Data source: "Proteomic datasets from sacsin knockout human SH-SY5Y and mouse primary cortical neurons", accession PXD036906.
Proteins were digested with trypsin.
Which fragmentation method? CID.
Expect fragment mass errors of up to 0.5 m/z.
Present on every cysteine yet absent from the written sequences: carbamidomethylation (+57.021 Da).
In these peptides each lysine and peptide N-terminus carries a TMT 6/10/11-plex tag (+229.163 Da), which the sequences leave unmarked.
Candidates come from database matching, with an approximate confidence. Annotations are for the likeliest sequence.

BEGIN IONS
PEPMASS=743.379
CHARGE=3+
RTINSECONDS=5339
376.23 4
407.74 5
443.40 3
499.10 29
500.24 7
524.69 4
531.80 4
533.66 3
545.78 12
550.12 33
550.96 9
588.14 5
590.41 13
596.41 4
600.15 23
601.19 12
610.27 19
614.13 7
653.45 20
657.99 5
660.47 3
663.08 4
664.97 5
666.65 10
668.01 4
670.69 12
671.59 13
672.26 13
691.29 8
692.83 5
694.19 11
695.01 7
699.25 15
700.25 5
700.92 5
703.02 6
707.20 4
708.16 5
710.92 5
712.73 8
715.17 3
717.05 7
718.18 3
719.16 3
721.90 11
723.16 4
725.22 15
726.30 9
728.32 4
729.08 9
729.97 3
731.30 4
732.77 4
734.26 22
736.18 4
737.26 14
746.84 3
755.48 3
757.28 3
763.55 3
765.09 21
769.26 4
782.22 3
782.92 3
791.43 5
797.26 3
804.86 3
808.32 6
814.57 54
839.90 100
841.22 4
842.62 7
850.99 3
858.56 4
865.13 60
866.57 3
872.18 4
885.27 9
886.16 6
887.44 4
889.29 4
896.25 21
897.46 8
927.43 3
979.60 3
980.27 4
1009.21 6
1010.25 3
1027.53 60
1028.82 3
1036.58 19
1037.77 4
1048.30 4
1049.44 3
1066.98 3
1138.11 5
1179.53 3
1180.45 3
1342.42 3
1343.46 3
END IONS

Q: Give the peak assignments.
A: {"550.12": "y4", "736.18": "y6 +AD", "896.25": "y7 +C", "814.57": "b5", "545.78": "b7^2+ +FE", "610.27": "b8^2+ +E", "666.65": "b9^2+ +L", "839.90": "b12^2+ +CAD", "1027.53": "b15^2+ +LFD", "699.25": "y11-NH3^2+ or y11-H2O^2+", "737.26": "prec-H2O^3+", "550.96": "y4 iso1"}

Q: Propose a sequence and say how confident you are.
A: VTRVEFEELCADLFDR (confidence 99%)

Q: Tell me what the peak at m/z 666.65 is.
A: The annotation at m/z 666.65 is b9^2+, which stands for the first 9 residues (VTRVEFEEL), charge 2+.

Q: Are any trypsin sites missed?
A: Missed after R3; count 1.

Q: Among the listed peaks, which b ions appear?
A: b5, b7, b8, b9, b12 and b15.

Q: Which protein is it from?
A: Hypoxia up-regulated protein 1 (Hyou1, Q9JKR6), residues 343 to 358.